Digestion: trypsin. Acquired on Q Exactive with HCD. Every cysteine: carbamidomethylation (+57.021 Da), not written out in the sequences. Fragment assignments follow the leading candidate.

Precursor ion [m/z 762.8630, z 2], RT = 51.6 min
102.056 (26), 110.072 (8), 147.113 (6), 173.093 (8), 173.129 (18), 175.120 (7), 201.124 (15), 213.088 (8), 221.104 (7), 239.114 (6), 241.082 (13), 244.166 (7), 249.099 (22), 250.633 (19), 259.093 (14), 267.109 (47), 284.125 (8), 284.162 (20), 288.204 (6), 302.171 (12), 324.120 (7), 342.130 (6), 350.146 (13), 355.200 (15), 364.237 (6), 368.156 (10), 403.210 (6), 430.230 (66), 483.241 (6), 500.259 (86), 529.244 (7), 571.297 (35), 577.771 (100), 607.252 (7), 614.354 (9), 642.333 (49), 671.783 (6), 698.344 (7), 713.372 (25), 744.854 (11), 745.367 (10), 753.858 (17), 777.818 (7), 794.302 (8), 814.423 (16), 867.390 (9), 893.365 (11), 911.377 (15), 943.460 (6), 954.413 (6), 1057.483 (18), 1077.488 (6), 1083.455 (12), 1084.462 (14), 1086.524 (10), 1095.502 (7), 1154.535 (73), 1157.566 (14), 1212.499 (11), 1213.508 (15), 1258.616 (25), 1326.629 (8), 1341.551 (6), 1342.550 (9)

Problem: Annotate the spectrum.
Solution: y_1 147.113; y_4 430.230; y_6 614.354; y_10 1086.524; y_11 1157.566; y_12 1258.616; y_13++ 698.344; b_2 267.109; b_3 368.156; b_8 911.377; b_10 1095.502; b_2-H2O 249.099; b_3-H2O 350.146; b_7-H2O 794.302; b_8-H2O 893.365; b_10-H2O 1077.488; a_1 102.056; a_2 239.114; p-H2O++ 753.858; int(PGE) 284.125; imm(H) 110.072

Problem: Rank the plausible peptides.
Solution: {"EHTADEEVIAPGEK": 0.99}

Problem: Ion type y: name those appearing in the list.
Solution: y1, y4, y6, y10, y11, y12 and y13.

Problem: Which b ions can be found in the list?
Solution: b2, b3, b8 and b10.

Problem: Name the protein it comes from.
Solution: Inositol 1,4,5-trisphosphate receptor (ITPR3, A0A8V1ACE6, Gallus gallus), residues 1150 to 1163.

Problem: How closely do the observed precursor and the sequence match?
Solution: The m/z should be 762.8625 in theory, so the error is +0.7 ppm.